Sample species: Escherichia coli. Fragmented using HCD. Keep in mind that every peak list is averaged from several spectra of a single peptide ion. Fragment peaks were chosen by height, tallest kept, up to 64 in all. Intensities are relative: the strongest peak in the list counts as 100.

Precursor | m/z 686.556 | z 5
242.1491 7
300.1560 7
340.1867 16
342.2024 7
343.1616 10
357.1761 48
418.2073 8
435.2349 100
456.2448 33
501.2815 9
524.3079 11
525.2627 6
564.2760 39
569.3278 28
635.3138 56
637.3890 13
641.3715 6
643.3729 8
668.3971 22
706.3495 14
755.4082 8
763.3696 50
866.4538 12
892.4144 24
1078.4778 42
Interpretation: DIQVLVSELSMVEATPELLALVGEEGAAEPYR
Estimated probability: 90%
Monoisotopic mass: 3427.7433 Da | Explained intensity: 91% | From protein: Phosphoenolpyruvate carboxylase (ppc, P00864) | Species: Escherichia coli
Ions assigned:
- internal-IQ, 242.1491
- internal-VEA, 300.1560
- internal-PEL, 340.1867
- b3, 357.1761
- y3-NH3, 418.2073
- y3, 435.2349
- b4, 456.2448
- internal-PELLA, 524.3079
- y4, 564.2760
- b5, 569.3278
- y5, 635.3138
- internal-PELLAL, 637.3890
- b6, 668.3971
- y6, 706.3495
- y7, 763.3696
- b8-H2O, 866.4538
- y8, 892.4144
- y10, 1078.4778